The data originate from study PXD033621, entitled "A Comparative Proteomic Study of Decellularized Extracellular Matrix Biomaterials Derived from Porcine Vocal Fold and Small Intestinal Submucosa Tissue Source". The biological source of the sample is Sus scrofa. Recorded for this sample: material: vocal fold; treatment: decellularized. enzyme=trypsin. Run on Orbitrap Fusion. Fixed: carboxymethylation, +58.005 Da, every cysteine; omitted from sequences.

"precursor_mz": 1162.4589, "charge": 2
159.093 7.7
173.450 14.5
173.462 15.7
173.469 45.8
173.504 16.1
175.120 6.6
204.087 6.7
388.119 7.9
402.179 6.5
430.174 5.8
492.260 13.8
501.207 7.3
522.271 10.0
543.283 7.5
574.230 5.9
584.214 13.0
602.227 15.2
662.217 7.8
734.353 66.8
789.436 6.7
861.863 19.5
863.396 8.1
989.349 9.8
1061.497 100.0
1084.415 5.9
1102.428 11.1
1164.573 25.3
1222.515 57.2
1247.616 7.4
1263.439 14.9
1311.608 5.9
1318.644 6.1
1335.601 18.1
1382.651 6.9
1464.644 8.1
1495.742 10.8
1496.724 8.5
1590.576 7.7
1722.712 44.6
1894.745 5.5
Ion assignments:
y1 +R	175.120
y4 +EAF	522.271
y6 +PD	734.353
y7 +E	863.396
y9 +PT	1061.497
y10 +C	1222.515
y11 +L	1335.601
y12 +E	1464.644
y14 +PC	1722.712
y14(2+)	861.863
y16 +GD	1894.745
b4	430.174
b6 +GD	602.227
b9 +PCE	989.349
b10 +L	1102.428
b11 +C	1263.439
b14 +PTE	1590.576
b6-H2O	584.214
b10-H2O	1084.415
a4	402.179
a6	574.230
int PCE	388.119
int PCEL	501.207
int PCELC	662.217
imm. W	159.093
Interpretation: GEGWGDPCELCPTEPDEAFR
Certainty: 0.99
Modifications: only the fixed ones | Elemental formula: C98H138N24O38S2 | Bond coverage: 10 of 19 | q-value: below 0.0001 | Stretches of unproven order: G1-W4, G5-D6, P7-C8, P12-T13, P15-D16, E17-F19